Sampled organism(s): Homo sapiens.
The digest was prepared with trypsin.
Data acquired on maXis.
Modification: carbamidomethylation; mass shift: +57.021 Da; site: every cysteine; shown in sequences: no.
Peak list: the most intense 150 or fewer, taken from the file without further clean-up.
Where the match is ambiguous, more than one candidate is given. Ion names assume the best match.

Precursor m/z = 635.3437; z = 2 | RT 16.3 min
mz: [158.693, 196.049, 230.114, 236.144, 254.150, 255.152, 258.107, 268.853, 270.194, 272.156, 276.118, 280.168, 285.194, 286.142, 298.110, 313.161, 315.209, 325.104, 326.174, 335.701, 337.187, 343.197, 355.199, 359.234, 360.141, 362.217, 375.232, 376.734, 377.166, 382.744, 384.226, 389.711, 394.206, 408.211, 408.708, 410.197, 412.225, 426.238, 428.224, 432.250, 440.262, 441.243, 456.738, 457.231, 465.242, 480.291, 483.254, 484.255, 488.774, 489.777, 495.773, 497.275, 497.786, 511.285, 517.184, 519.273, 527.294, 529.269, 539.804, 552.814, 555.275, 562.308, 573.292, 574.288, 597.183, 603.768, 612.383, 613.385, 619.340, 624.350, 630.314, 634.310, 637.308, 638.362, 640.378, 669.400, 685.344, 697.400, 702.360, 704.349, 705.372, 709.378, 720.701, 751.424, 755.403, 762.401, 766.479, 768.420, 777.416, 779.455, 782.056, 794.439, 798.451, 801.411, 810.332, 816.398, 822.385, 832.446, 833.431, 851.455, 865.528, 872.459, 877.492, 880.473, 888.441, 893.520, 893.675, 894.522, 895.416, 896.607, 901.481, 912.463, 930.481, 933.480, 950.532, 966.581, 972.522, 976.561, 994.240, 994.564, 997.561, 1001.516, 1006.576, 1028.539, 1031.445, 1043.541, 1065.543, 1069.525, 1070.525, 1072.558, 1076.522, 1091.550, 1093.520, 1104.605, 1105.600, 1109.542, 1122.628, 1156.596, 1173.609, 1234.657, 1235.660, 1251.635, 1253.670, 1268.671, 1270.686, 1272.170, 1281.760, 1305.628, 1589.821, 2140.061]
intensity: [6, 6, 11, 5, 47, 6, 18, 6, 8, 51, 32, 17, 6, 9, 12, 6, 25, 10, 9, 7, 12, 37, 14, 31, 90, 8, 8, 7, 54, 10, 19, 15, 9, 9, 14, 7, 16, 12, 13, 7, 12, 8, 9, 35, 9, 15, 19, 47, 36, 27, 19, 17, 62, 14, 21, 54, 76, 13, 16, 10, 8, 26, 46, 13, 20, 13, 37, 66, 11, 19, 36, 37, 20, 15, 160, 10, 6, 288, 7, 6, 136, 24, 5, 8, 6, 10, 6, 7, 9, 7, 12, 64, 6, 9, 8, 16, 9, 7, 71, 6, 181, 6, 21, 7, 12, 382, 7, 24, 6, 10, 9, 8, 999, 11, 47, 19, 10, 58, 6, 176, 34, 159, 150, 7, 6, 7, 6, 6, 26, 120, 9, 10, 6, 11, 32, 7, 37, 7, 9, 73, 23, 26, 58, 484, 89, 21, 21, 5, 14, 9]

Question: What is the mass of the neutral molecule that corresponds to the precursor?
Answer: Take the m/z, subtract 1.00728, multiply what remains by 2, and you get 1268.673 Da.

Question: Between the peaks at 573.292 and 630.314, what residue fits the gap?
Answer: Taking the difference yields 57.022, in agreement with glycine (G), residue mass 57.021.

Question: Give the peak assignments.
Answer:
ion	m/z
b8	893.52
b6	697.40
a8	865.53
b9	994.56
b5	640.38
y3-NH3	360.14
b4	527.29
b7	794.44
b9++	497.79
b9-H2O	976.56
y3	377.17
int GPV	254.15
y5	573.29
a5	612.38
b10	1122.63
y6	630.31
b9-H2O++	488.77
y2	276.12
b10-NH3	1105.60
b8 isotope	894.52
y2-H2O	258.11
int GPVT	355.20
int PVTQ	426.24
b10-H2O	1104.61
b10-H2O++	552.81
a6	669.40
b7-NH3	777.42
y5-H2O	555.28
b2	270.19
y10	1156.60
int GPV isotope	255.15

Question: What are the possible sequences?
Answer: {"LREQLGPVTQE": "secure, 99%"}

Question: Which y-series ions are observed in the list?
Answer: y2, y3, y5, y6 and y10.